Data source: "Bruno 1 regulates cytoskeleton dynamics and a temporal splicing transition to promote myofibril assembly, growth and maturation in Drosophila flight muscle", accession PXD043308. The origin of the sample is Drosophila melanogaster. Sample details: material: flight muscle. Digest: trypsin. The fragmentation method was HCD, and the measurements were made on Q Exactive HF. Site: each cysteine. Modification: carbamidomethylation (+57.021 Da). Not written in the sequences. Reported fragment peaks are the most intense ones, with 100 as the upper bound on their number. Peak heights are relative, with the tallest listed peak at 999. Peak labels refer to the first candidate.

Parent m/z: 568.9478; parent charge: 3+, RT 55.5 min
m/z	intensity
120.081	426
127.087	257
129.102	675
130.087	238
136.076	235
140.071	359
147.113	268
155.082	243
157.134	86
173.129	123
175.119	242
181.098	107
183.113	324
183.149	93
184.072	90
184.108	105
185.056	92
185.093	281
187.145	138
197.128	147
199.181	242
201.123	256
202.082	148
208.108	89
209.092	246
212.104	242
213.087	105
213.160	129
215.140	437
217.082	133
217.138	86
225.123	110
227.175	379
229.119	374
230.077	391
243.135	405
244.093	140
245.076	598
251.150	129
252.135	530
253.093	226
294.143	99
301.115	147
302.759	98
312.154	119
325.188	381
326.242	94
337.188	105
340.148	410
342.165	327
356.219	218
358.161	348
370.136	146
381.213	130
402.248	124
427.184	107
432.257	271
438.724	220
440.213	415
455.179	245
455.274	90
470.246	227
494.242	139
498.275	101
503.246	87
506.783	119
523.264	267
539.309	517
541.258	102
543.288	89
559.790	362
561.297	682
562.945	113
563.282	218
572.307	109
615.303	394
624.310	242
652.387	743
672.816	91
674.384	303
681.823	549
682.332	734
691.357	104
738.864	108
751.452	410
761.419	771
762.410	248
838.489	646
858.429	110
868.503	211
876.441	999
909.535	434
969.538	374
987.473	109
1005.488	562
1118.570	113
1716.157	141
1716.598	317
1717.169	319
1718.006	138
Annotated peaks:
129.102,y(1)-H2O+
130.087,y(1)-NH3+
147.113,y(1)+
212.104,b(2)-H2O+
213.087,b(2)-NH3+
325.188,b(3)-H2O+
340.148,internal LDE-H2O
358.161,internal LDE
381.213,y(6)++
432.257,y(3)+
438.724,y(7)++
440.213,b(4)-H2O+
494.242,y(8)-H2O++
503.246,y(8)++
543.288,y(4)-H2O+
559.790,y(9)++
561.297,y(4)+
562.945,parent-H2O+++
563.282,parent-H2O+++ isotope
615.303,y(10)-H2O++
624.310,y(10)++
672.816,y(11)-H2O++
674.384,y(5)+
681.823,y(11)++
761.419,y(6)+
858.429,y(7)-H2O+
876.441,y(7)+
987.473,y(8)-H2O+
1005.488,y(8)+
1118.570,y(9)+
Assignment: QTLDELEDSLEREK (confidence 0.99)
PTMs: none
Theoretical neutral mass: 1703.8214 Da
Precursor error: +0.1 ppm
Observed mass: 1703.822 Da
Cleavage: one end was not made by the enzyme